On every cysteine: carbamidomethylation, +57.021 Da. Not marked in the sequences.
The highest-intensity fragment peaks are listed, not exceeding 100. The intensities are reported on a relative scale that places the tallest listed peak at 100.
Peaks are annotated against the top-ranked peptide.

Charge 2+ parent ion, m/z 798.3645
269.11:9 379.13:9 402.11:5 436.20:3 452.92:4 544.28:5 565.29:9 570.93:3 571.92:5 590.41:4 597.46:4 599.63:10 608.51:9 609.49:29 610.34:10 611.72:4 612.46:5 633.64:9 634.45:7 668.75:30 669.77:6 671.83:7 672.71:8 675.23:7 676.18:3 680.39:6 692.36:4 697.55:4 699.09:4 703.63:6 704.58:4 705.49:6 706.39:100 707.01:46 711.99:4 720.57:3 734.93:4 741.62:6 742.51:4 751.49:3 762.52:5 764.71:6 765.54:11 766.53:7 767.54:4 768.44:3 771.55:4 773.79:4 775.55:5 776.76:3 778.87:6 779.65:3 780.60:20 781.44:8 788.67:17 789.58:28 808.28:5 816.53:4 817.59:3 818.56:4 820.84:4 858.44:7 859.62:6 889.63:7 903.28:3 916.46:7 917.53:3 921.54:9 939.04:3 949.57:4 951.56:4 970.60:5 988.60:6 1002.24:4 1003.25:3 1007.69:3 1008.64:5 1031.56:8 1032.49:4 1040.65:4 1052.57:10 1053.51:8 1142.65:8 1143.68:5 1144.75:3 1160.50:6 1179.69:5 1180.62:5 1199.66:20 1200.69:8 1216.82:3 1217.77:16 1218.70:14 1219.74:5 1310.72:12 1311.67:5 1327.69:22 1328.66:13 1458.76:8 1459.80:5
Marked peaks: y5 565.29 | y6 680.39 | y8 921.54 | y9 1052.57 | y10 1199.66 | y11 1327.69 | y12 1458.76 | b2 269.11 | b4 544.28 | b7 916.46 | b8 1031.56 | b9 1160.50 | y11-NH3 1310.72 | b3-H2O 379.13 | b9-H2O 1142.65 | prec-H2O++ 789.58 | b7 iso1 917.53 | b8 iso1 1032.49 | y9 iso1 1053.51 | b9-H2O iso1 1143.68 | y10 iso1 1200.69 | y11-NH3 iso1 1311.67 | y11 iso1 1328.66 | y12 iso1 1459.80
Hits:
1. HMQFMLQDESTTK 0.99
Molecular formula: C67H106N18O23S2
Calculated monoisotopic mass: 1594.7120 Da
Matched intensity: 27%
Protein's organism: Chlamydomonas reinhardtii
Residues whose order the peaks leave open: L6-Q7, S10-K13

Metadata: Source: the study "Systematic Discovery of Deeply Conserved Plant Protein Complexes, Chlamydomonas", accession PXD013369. The sample was obtained from Chlamydomonas reinhardtii. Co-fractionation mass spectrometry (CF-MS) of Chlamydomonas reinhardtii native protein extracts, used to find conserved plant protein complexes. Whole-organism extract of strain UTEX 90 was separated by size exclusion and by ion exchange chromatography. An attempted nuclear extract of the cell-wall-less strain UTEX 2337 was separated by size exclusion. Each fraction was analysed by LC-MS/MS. Sample conditions: run type: fraction series; strain: UTEX 2337 (cell wall-less); material: whole cells; extract: nuclear extract (CelLytic PN kit); method: size exclusion fractionation (BioSep-SEC-s4000), Orbitrap Fusion; fraction: 27. Protease for the digest: trypsin. The fragment scans are low resolution (about ±0.5 m/z).